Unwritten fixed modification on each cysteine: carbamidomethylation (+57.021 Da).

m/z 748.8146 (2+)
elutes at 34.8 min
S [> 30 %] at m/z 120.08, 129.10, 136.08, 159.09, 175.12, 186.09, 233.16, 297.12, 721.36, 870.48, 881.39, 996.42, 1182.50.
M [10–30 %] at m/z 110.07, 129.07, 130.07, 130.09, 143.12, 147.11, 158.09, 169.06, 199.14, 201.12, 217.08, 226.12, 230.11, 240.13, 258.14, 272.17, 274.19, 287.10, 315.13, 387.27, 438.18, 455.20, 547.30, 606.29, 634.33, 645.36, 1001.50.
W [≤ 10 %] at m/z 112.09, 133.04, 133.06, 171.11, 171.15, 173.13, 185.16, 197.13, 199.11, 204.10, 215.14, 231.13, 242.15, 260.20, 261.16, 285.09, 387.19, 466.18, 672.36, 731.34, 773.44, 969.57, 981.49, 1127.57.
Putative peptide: EGQWDCSSCLVR (firm, 99%)
Mods: only the fixed ones
Molecular formula: C60H93N19O22S2
Calculated mass: 1495.6184 Da
Cleavages seen: 9 of 11
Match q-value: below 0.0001
Organism: Homo sapiens
Precursor neutral mass: 1495.615 Da
Peak assignments:
175.12 y1
274.19 y2
387.27 y3
547.30 y4
634.33 y5
721.36 y6
881.39 y7
996.42 y8
1182.50 y9
315.13 b3
158.09 y1-NH3
169.06 b2-H2O
297.12 b3-H2O
186.09 internal-GQ
112.09 imm(R-NH3)
133.04 imm(C(cam))
159.09 imm(W)

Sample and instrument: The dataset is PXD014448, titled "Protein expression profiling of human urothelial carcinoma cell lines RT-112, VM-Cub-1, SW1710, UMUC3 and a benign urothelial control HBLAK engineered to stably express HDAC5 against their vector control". The sample analysed here came from Homo sapiens. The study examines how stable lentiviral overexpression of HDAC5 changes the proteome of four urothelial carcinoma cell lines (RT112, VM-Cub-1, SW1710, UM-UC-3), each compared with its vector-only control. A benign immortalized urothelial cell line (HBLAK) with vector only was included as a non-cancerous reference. Sample details: strain: RT-112; material: cultured cells; genotype: HDAC5 overexpression (lentiviral); health: urothelial carcinoma; medium: DMEM GlutaMAX with 10% fetal calf serum. Digestion: trypsin. Mass spectrometer: Q Exactive. Fragmentation method: HCD.